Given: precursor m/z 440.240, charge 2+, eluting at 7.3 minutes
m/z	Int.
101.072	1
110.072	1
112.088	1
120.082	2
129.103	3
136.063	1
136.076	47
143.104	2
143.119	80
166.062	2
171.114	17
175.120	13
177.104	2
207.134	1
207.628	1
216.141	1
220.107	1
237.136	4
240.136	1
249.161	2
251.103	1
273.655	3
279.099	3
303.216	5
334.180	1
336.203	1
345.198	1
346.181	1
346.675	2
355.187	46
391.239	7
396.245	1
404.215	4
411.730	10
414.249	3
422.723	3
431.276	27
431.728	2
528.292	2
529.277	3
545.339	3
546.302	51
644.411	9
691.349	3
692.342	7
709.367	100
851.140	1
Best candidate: GLYDQKR, 99%
PTMs: none; Formula: C38H62N12O12; Share of listed intensity explained: 88%; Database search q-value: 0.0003; From protein: DNA-directed RNA polymerase subunit beta (rpoB, A0A4P6HLU9); Protein positions: 1046-1052; Neutral mass: 878.465 Da; Residues whose order the peaks leave open: none
What each peak is: 175.120 (y1), 303.216 (y2), 431.276 (y3), 546.302 (y4), 273.655 (y4++), 709.367 (y5), 355.187 (y5++), 411.730 (y6++), 171.114 (b2), 334.180 (b3), 414.249 (y3-NH3), 528.292 (y4-H2O), 529.277 (y4-NH3), 692.342 (y5-NH3), 346.181 (y5-H2O++), 346.675 (y5-NH3++), 143.119 (a2), 431.728 (parent-NH3++), 251.103 (internal YD-CO), 279.099 (internal YD), 101.072 (imm Q), 112.088 (imm R-NH3), 136.076 (imm Y)

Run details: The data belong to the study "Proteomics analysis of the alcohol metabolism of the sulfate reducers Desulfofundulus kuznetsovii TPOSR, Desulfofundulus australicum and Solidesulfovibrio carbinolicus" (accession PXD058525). The sample: material: cells; genotype: wild type; treatment: electron donor: ethanol; dose: 20 mM; medium: sulfate basal medium with cobalt and vitamin B12; time: mid-exponential phase. Enzymatic digestion was performed using trypsin. Spectra were recorded on Orbitrap Exploris 480 using HCD fragmentation.